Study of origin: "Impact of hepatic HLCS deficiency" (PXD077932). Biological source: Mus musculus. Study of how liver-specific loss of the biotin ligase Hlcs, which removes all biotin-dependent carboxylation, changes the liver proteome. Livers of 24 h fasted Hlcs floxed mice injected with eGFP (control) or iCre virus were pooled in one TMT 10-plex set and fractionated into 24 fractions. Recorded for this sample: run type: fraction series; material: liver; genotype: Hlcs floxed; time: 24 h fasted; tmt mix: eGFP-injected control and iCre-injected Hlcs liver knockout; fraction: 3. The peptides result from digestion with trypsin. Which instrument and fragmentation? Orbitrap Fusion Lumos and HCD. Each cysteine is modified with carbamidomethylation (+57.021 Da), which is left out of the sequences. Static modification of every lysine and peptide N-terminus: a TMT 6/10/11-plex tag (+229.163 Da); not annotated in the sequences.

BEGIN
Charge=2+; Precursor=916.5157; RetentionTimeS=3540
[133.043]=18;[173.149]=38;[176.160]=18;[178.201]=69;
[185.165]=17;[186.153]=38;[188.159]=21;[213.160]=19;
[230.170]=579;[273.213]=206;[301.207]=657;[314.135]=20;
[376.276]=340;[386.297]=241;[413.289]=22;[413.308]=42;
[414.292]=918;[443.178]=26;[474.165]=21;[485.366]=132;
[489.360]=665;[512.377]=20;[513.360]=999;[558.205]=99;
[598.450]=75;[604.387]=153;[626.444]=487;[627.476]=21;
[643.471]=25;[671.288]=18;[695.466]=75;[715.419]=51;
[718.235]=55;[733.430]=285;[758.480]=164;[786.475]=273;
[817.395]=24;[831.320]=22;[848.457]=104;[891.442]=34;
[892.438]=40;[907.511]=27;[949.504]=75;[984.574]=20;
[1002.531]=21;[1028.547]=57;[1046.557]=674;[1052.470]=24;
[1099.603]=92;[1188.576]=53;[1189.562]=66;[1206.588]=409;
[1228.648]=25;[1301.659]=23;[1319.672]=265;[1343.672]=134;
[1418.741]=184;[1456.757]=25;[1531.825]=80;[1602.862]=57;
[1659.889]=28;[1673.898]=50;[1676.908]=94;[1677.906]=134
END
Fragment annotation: 376.276 y1 +K; 489.360 y2 +L; 604.387 y3 +D; 733.430 y4 +E; 848.457 y5 +D; 949.504 y6 +T; 1046.557 y7 +P; 1206.588 y8 +C; 1319.672 y9 +I; 1418.741 y10 +V; 1531.825 y11 +I; 301.207 b1 +A; 414.292 b2 +I; 513.360 b3 +V; 626.444 b4 +I; 786.475 b5 +C; 984.574 b7 +PT; 1099.603 b8 +D; 1228.648 b9 +E; 1343.672 b10 +D; 1456.757 b11 +L; 715.419 y4-H2O; 1028.547 y7-H2O; 1188.576 y8-H2O; 1189.562 y8-NH3; 1301.659 y9-H2O; 273.213 a1; 386.297 a2; 485.366 a3; 598.450 a4; 758.480 a5; 907.511 precursor-H2O++; 185.165 IV-CO internal; 213.160 IV internal; 314.135 PTD internal; 443.178 PTDE internal; 474.165 CPTD internal; 558.205 PTDED internal; 671.288 PTDEDL internal; 133.043 C(cam) immonium; 230.170 tag ion
Rank 1: AIVICPTDEDLK
P(correct): 0.99
Formula: C75[13C]8H140N16[15N]2O25S; Precursor error: +0.1 ppm; Matched intensity: 90%; Source protein: Heterogeneous nuclear ribonucleoprotein U-like protein 1 (Hnrnpul1, Q8VDM6); Residues: 529-540; Stretches of unproven order: none